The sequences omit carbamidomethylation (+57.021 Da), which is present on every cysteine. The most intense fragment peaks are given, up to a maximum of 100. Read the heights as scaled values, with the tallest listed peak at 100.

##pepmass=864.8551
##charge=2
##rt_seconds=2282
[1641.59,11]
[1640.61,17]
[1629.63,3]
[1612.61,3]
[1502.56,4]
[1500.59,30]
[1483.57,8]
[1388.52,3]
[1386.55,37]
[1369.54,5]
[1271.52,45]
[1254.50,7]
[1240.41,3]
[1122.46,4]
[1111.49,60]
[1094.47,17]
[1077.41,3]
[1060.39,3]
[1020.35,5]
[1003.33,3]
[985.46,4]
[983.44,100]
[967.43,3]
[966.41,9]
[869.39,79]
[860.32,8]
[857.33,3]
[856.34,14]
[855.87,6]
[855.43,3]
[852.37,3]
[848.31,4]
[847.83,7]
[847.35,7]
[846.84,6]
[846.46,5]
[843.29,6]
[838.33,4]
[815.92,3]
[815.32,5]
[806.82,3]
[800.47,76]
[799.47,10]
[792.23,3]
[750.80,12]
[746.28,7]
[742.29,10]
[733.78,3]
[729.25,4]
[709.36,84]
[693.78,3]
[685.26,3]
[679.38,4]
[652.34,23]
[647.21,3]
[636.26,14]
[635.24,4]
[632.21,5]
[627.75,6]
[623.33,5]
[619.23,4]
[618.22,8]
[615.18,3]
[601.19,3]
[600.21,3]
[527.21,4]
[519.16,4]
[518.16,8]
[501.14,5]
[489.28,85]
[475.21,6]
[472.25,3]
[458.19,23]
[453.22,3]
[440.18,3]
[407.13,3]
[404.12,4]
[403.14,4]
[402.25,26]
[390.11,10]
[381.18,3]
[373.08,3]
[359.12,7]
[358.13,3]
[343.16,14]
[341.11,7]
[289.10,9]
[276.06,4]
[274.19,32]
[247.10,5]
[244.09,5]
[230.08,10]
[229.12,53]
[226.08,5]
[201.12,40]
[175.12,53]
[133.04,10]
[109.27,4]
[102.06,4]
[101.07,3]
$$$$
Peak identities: 175.12 (y1); 274.19 (y2); 402.25 (y3); 489.28 (y4); 652.34 (y5); 709.36 (y6); 869.39 (y7); 983.44 (y8); 1111.49 (y9); 1271.52 (y10); 636.26 (y10^2+); 1386.55 (y11); 693.78 (y11^2+); 1500.59 (y12); 750.80 (y12^2+); 1629.63 (y13); 815.32 (y13^2+); 229.12 (b2); 343.16 (b3); 458.19 (b4); 618.22 (b5); 746.28 (b6); 860.32 (b7); 1020.35 (b8); 472.25 (y4-NH3); 852.37 (y7-NH3); 966.41 (y8-NH3); 1094.47 (y9-NH3); 1254.50 (y10-NH3); 627.75 (y10-NH3^2+); 1369.54 (y11-NH3); 685.26 (y11-NH3^2+); 1483.57 (y12-NH3); 742.29 (y12-NH3^2+); 1612.61 (y13-NH3); 806.82 (y13-NH3^2+); 440.18 (b4-H2O); 600.21 (b5-H2O); 601.19 (b5-NH3); 729.25 (b6-NH3); 843.29 (b7-NH3); 1003.33 (b8-NH3); 201.12 (a2); 856.34 (p-NH3^2+); 226.08 (internal EN-H2O); 230.08 (internal ND); 244.09 (internal EN); 276.06 (internal DC); 289.10 (internal CQ); 341.11 (internal END-H2O); 359.12 (internal END); 390.11 (internal NDC); 403.14 (internal CQN); 404.12 (internal DCQ); 518.16 (internal NDCQ); 101.07 (imm(Q)); 102.06 (imm(E)); 133.04 (imm(C(cam)))
Candidate peptides:
  VENDCQNCGYSQVR (prob. 0.99)
Mods: only the fixed ones | Theoretical neutral mass: 1727.6992 Da | Share of listed intensity explained: 80% | Cleavages seen: 13 of 13 | Neutral mass: 1727.696 Da | Stretches of unproven order: none

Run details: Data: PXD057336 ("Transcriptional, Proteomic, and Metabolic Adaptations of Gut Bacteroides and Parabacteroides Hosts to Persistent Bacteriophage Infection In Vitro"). Enzymatic digestion was performed using trypsin. The mass spectrometer used was Orbitrap Exploris 480, with HCD as the fragmentation method.